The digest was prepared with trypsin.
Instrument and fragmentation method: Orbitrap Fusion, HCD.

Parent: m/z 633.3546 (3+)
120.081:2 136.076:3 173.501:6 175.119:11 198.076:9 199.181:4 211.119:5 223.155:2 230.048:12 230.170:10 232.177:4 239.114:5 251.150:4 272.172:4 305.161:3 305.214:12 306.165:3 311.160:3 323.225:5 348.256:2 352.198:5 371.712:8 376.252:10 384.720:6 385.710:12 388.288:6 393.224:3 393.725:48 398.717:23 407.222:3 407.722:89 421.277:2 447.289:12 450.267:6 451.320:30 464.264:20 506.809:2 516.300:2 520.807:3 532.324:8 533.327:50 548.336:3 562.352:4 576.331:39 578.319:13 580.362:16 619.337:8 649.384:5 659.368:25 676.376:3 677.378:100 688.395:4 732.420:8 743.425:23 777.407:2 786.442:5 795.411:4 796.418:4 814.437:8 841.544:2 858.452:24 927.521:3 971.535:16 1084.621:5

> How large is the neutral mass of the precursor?
1897.042 Da [(m/z − 1.00728) × 3].

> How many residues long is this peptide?
It has 11 residues.

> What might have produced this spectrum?
[TMTpro]-AAETHLIDYEK[TMTpro], very high

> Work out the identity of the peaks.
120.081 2 none
136.076 3 imm. Y
173.501 6 none
175.119 11 none
198.076 9 none
199.181 4 none
211.119 5 internal TH-CO
223.155 2 internal HL-CO
230.048 12 none
230.170 10 none
232.177 4 none
239.114 5 internal TH
251.150 4 internal HL
272.172 4 none
305.161 3 none
305.214 12 whole tag
306.165 3 none
311.160 3 none
323.225 5 none
348.256 2 a1
352.198 5 internal THL
371.712 8 none
376.252 10 b1
384.720 6 none
385.710 12 none
388.288 6 none
393.224 3 none
393.725 48 none
398.717 23 b5-H2O++
407.222 3 none
407.722 89 b5++
421.277 2 none
447.289 12 b2
450.267 6 none
451.320 30 y1
464.264 20 b6++
506.809 2 none
516.300 2 none
520.807 3 b7++
532.324 8 none
533.327 50 none
548.336 3 a3
562.352 4 y2-H2O
576.331 39 b3
578.319 13 b8++
580.362 16 y2
619.337 8 none
649.384 5 a4
659.368 25 b4-H2O
676.376 3 none
677.378 100 b4
688.395 4 none
732.420 8 none
743.425 23 y3
777.407 2 none
786.442 5 a5
795.411 4 none
796.418 4 none
814.437 8 b5
841.544 2 none
858.452 24 y4
927.521 3 b6
971.535 16 y5
1084.621 5 y6